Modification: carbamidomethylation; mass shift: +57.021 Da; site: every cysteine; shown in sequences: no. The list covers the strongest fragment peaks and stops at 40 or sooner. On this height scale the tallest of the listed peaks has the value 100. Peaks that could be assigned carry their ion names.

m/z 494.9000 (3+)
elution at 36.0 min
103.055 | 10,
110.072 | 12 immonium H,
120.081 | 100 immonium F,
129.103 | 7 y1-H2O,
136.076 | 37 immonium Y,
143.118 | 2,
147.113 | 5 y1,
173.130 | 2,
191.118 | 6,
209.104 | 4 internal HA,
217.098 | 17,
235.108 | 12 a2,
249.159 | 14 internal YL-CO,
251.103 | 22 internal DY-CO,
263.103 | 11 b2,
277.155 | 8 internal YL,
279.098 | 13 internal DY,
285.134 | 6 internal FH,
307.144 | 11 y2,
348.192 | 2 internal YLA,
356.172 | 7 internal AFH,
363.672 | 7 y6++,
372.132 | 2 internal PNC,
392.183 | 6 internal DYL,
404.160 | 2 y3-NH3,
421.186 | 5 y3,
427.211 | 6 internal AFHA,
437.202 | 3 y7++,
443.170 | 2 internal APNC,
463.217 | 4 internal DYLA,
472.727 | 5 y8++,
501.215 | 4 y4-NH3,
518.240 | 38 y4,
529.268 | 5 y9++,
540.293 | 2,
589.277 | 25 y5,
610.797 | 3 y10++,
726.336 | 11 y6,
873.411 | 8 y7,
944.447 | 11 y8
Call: FDYLAFHAPNCK
Conf.: 0.99
Alternative assignments: none
Chemical formula: C69H95N17O18S | Calculated monoisotopic mass: 1481.6762 Da | Precursor mass error: +1.3 ppm | Matched intensity: 91% | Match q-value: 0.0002 | Precursor neutral mass: 1481.678 Da | Order not fixed by the main ion series: F1-D2

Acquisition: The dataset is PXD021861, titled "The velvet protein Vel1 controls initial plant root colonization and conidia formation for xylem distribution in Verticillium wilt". Sample origin: Verticillium dahliae JR2. Sample conditions: strain: JR2; material: vegetative mycelium; medium: potato dextrose medium; time: 72 h growth; extract: GFP-Trap affinity pull-down eluate. Proteins were subjected to digestion with trypsin. Instrument: Q Exactive HF, HCD.